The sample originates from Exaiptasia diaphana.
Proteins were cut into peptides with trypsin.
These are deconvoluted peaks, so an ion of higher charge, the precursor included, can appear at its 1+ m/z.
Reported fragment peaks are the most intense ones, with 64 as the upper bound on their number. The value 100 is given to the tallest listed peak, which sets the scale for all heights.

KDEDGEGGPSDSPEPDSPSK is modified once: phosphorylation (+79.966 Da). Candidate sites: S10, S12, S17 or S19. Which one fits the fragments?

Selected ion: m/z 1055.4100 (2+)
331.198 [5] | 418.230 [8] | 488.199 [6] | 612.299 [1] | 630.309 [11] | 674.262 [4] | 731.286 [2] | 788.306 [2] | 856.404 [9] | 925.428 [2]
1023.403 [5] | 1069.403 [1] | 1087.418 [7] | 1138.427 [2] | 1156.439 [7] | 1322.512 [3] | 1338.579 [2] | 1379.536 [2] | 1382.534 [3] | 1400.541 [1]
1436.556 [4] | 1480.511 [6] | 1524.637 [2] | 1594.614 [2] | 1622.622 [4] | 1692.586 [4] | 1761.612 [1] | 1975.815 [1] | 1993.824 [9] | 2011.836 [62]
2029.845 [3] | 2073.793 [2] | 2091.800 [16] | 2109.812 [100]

Localized to S12: KDEDGEGGPSDS[+79.9663]PEPDSPSK. ion(s): y9 at 1023.403, b11 at 1087.418 and y10 at 1138.427 | fits: S12 | does not fit: S10. ion(s): y4 at 418.230, y6 at 630.309 and y8 at 856.404 | fits: S12 | does not fit: S17. Take y4 at 418.230, y6 at 630.309 and y8 at 856.404: this evidence fits S12 and not S19.

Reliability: confident
Fragment ions: 331.198 y3; 418.230 y4; 630.309 y6; 856.404 y8; 1023.403 y9; 1138.427 y10; 1322.512 y12; 1379.536 y13; 1436.556 y14; 1622.622 y16; 488.199 b4; 674.262 b6; 731.286 b7; 788.306 b8; 1087.418 b11; 1480.511 b14; 1692.586 b16; 612.299 y6-H2O; 925.428 y9-H3PO4; 1338.579 y14-H3PO4; 1524.637 y16-H3PO4; 1069.403 b11-H2O; 1156.439 b12-H3PO4; 1382.534 b14-H3PO4; 1594.614 b16-H3PO4; 1761.612 b17-H2O; 2109.812 prec